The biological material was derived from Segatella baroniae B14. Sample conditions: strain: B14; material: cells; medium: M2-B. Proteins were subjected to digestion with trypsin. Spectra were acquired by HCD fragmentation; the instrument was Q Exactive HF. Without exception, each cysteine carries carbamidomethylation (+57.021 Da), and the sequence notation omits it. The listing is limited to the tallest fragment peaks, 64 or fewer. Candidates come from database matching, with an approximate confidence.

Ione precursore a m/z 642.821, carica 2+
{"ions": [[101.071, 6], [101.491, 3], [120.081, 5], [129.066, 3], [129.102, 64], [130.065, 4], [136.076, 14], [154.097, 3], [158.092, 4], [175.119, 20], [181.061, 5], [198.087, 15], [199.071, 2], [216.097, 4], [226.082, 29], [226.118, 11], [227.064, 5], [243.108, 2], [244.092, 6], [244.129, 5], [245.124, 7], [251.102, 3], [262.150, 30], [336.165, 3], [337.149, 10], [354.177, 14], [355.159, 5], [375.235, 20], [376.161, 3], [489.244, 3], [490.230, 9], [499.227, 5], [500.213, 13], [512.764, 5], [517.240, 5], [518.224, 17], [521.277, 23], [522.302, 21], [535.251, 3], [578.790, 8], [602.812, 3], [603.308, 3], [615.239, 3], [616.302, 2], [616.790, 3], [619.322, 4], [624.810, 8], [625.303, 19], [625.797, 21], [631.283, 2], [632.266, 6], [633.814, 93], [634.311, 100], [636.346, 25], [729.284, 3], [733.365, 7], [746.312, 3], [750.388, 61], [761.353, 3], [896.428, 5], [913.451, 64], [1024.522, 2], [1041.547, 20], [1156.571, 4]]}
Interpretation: QDKYNNFISR [99%]
Mods: none; Calculated monoisotopic mass: 1283.6258 Da; Intensity explained: 75%; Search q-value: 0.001; Protein: Putative lipoprotein (PBR_1964, D8DWD4); Location: 493-502; Protein's organism: Segatella baroniae; Neutral mass: 1283.627 Da; Cleavage: one end was not made by the enzyme; Residues the ladder does not order: none
Fragment annotation:
175.119	y1 +R
262.150	y2 +S
375.235	y3 +I
522.302	y4 +F
636.346	y5 +N
750.388	y6 +N
913.451	y7 +Y
1041.547	y8 +K
521.277	y8++
1156.571	y9 +D
578.790	y9++
244.092	b2 +QD
535.251	b4 +KY
158.092	y1-NH3
245.124	y2-NH3
619.322	y5-NH3
733.365	y6-NH3
896.428	y7-NH3
1024.522	y8-NH3
512.764	y8-NH3++
226.082	b2-H2O
227.064	b2-NH3
354.177	b3-H2O
355.159	b3-NH3
517.240	b4-H2O
518.224	b4-NH3
631.283	b5-H2O
632.266	b5-NH3
746.312	b6-NH3
101.071	a1
216.097	a2
633.814	parent-H2O++
634.311	parent-NH3++
244.129	int. DK
376.161	int. NNF
489.244	int. NNFI
120.081	F immonium
136.076	Y immonium